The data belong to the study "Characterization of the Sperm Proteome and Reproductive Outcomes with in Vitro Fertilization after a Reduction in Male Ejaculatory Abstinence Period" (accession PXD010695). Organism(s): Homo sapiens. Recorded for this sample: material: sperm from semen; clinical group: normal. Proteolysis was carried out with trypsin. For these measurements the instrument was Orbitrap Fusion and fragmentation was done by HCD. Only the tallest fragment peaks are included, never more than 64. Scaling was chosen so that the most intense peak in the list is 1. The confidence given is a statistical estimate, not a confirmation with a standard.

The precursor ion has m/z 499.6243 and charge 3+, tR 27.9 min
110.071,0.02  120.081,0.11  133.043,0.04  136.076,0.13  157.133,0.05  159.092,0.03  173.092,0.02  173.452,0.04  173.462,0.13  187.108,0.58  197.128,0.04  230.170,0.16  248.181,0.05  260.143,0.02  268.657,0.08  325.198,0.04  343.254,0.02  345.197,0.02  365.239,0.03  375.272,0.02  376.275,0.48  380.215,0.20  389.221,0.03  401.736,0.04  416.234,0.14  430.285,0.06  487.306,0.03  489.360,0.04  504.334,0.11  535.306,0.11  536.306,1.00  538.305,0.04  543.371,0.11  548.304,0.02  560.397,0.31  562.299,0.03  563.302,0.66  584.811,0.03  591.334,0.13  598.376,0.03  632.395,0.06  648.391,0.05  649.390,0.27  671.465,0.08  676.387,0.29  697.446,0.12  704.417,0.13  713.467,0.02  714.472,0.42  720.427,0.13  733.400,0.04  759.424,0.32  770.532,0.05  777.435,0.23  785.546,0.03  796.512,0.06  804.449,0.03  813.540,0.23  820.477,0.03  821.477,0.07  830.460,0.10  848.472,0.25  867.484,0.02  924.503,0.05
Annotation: y_2 (536.306), b_3 (563.302), y_1 (376.275), b_5-18 (759.424), b_4 (676.387), y_3 (649.390), b_6 (848.472), b_5 (777.435), whole tag (230.170), b_2 (416.234), y_4 (720.427), imm. F (120.081), a_3 (535.306), b_6-18 (830.460), y_2^2 (268.657), y_5 (821.477), a_4 (648.391), imm. C(cam) (133.043), y_3^2 (325.198), a_6 (820.477), y_5-17 (804.449), b_1 (345.197), int(TA) (173.092), y_2-17^2 (260.143)
Proposed peptide: [TMT6plex]-DAFITAIC[Carbamidomethyl]K[TMT6plex] - 99%
Intensity explained: 56%
Cleavages seen: 8 of 8
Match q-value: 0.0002
Protein match: Protein MON2 homolog (MON2, Q7Z3U7)
Stretches of unproven order: none
Probably mixed in: [TMT6plex]-FVDLYGAQK[TMT6plex], 3+, precursor 500.29. Ions: y_2 (504.334), b_3 (591.334), y_4 (632.395), b_4 (704.417), b_5 (867.484), b_6 (924.503)